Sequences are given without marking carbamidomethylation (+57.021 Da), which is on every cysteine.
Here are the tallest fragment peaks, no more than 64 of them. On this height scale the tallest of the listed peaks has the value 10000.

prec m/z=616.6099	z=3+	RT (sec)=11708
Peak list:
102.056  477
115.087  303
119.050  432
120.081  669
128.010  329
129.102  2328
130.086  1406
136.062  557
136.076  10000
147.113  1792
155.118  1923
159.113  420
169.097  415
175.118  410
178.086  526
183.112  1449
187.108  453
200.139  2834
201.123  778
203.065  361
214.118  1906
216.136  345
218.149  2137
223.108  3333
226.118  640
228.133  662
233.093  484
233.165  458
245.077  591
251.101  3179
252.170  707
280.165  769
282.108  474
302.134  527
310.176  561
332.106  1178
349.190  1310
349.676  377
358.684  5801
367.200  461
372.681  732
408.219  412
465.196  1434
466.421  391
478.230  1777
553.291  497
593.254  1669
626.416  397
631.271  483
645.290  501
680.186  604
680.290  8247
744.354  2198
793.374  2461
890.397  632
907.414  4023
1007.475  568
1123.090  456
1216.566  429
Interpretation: YSVDPS(ph)IVNISDEMAK (near certain, 99%)
PTMs: phosphorylation on S6
Explained intensity: 73%
Precursor neutral mass: 1846.808 Da
Stretches of unproven order: Y1-S2, V3-D4, P5-V8
Labelled peaks: 102.056 [E immonium], 129.102 [y1-H2O], 130.086 [y1-NH3], 136.076 [Y immonium], 147.113 [y1], 159.113 [int. SV-CO], 169.097 [int. SV-H2O], 187.108 [int. SV], 200.139 [y2-H2O], 201.123 [y2-NH3], 203.065 [int. SD], 214.118 [int. VN], 218.149 [y2], 223.108 [a2], 228.133 [int. NI], 233.093 [b2-H2O], 245.077 [int. DE], 251.101 [b2], 302.134 [int. SVD], 332.106 [int. SDE], 349.190 [y3], 465.196 [b4], 478.230 [y4], 593.254 [y5], 631.271 [b6-H3PO4], 680.290 [y6], 744.354 [b7-H3PO4], 793.374 [y7], 890.397 [y8-NH3], 907.414 [y8]

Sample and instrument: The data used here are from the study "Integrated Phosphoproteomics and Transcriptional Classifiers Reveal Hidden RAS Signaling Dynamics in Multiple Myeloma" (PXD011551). The sample was sourced from Homo sapiens. Sample details: health: multiple myeloma; strain: AMO-1; extract: phosphopeptide enrichment (Fe3+-IMAC). Peptides were produced with trypsin as the protease. The fragmentation method was HCD, and the measurements were made on Q Exactive Plus.